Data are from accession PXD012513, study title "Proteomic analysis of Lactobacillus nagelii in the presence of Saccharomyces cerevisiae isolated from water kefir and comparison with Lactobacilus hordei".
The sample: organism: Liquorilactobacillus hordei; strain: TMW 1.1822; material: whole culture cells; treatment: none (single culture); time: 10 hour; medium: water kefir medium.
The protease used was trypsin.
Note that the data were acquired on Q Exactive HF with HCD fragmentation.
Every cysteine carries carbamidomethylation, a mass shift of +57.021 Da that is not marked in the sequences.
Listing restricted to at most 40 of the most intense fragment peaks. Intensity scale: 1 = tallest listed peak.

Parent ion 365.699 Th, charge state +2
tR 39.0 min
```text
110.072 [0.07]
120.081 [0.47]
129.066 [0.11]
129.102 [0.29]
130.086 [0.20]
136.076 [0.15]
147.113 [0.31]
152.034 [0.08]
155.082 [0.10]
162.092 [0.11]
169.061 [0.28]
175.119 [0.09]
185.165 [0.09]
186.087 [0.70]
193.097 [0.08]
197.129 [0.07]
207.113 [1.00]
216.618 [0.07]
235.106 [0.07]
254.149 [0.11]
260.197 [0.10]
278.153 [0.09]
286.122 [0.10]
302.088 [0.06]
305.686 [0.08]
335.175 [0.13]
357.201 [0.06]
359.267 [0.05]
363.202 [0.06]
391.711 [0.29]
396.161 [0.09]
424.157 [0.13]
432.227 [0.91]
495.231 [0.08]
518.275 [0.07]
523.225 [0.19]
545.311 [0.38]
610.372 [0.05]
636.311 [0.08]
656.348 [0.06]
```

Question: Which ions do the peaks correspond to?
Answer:
147.113  y1 +K
278.153  y2 +M
335.175  y3 +G
432.227  y4 +P
216.618  y4(2+)
545.311  y5 +I
186.087  b2 +GQ
129.102  y1-H2O
130.086  y1-NH3
656.348  y6-NH3
169.061  b2-NH3
155.082  int. PG
286.122  int. PGM

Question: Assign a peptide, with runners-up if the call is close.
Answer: GQIPGMK
Certainty: very high, 99%

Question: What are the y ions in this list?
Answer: y1, y2, y3, y4 and y5.

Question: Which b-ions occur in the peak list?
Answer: b2.

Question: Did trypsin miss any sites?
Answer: No missed cleavages.

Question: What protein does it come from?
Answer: Small ribosomal subunit protein uS14 (rpsN, A0A3Q8CB67, Liquorilactobacillus nagelii), residues 51 to 57 (not unique: other genes encoding it, 1).